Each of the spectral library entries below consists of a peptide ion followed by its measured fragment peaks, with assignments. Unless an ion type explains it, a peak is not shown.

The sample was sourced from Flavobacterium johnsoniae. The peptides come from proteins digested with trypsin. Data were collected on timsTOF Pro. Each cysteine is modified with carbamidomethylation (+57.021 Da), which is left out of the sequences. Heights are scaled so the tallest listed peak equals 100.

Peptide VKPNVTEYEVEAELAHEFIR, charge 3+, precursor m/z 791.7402
311.169 5 int(PNV)
390.200 1 int(EFI)
439.260 1 b4
564.313 3 y4
701.373 6 y5
744.853 4 b13^2+
768.427 3 b7
772.408 3 y6
867.917 2 y14^2+
885.498 5 y7
918.450 2 y15^2+
918.949 2 y15^2+ 13C
1064.525 3 y18-H2O^2+
1085.561 1 y9
1313.673 2 y11
2048.992 5 y17
2146.046 100 y18
2373.207 56 prec
Confidence: 99%

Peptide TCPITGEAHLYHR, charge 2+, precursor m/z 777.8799
234.089 7 a2
262.087 2 b2
294.184 1 int(PIT-H2O)
312.192 4 int(PIT)
369.210 2 int(PITG)
454.213 2 b4-H2O
472.217 2 b4
475.239 10 y3
491.747 2 y8^2+
542.269 4 y9^2+
542.772 5 y9^2+ 13C
588.323 3 y4
598.813 1 y10^2+
638.333 2 y11-H2O^2+
708.360 1 y5-NH3
718.838 2 y12-NH3^2+
727.358 3 y12^2+
741.334 1 b7-H2O
796.422 3 y6
812.365 1 b8-H2O
982.483 9 y8
1080.513 2 b10
1081.515 2 b10 13C
1083.532 8 y9
1084.534 11 y9 13C
1196.627 3 y10
1243.580 2 b11
1293.670 100 y11
1554.748 59 prec
Confidence: 99%

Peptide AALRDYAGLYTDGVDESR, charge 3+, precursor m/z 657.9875
362.134 4 int(YTD-H2O)
380.148 11 int(YTD)
391.191 6 y3
439.689 11 y8^2+
466.256 7 b9^2+
488.207 4 y4-H2O
506.218 51 y4
521.223 8 y9^2+
568.770 6 y10-H2O^2+
589.297 11 b11-H2O^2+
605.298 4 y5
633.294 6 y12-NH3^2+
646.819 22 b12-H2O^2+
662.314 91 y6
675.831 6 b13-NH3^2+
690.362 3 b6
761.399 10 b7
777.338 59 y7
818.419 33 b8
878.385 60 y8
903.514 3 a9
913.485 4 b9-H2O
931.501 100 b9
1023.440 9 y9-H2O
1041.456 27 y9
1094.573 5 b10
Confidence: 99%

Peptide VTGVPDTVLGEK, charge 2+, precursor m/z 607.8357
230.149 4 a3
240.133 11 b3-H2O
258.143 3 b3
329.218 15 a4
357.212 4 b4
446.263 2 y4
646.380 4 y6
858.458 100 y8
882.495 2 b9
1014.543 14 y10
1115.581 3 y11
Confidence: 99%